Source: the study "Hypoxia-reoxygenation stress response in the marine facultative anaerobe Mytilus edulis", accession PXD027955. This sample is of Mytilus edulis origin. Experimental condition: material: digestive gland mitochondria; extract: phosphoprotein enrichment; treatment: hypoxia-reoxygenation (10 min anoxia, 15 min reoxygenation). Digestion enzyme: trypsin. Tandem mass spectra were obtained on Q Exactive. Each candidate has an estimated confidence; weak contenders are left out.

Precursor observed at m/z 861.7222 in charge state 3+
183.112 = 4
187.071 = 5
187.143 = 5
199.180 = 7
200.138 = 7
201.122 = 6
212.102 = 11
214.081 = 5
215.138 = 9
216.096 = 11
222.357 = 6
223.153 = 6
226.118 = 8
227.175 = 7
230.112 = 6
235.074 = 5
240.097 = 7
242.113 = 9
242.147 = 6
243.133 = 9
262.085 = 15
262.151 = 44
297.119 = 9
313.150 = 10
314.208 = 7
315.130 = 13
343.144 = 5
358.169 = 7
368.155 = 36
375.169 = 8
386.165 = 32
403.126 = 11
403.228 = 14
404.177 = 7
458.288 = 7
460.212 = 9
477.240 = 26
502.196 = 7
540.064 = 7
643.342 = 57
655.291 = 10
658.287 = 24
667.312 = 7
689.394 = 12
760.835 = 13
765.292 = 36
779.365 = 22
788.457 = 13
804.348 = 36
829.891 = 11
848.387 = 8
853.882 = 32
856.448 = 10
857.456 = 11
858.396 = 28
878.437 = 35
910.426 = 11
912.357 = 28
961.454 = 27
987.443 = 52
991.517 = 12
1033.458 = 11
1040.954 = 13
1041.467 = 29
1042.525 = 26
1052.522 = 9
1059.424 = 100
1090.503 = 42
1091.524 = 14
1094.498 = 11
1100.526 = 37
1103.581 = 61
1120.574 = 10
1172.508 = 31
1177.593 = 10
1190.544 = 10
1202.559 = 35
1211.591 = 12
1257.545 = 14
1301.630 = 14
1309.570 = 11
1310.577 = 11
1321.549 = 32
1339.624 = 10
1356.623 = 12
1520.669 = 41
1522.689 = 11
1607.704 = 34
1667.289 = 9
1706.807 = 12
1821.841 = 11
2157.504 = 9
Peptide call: SGSTAVC[+57.0215]TIVSPNHIFFGNC[+57.0215]GDSR
Confidence in the match: 90%
Mods: carbamidomethylation on C7 and carbamidomethylation on C20; Elemental formula: C108H167N33O37S2; Monoisotopic mass: 2582.1642 Da; Share of listed intensity explained: 35%; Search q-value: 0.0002; Measured neutral mass: 2582.145 Da; Residues whose order the peaks leave open: S1-A5, C7-T8, P12-N13, G18-D22, S23-R24
Ions assigned: 214.081 b3-H2O | 262.151 y2 | 314.208 internal-TIV | 315.130 b4-H2O | 375.169 internal-C[+57.0215]TI | 386.165 b5-H2O | 404.177 b5 | 655.291 y11++ | 760.835 y13++ | 765.292 y7 | 804.348 y14++ | 853.882 y15++ | 910.426 y16++ | 912.357 y8 | 1040.954 y18++ | 1059.424 y9 | 1090.503 y19++ | 1172.508 y10 | 1309.570 y11 | 1310.577 y11 M+1 | 1520.669 y13 | 1607.704 y14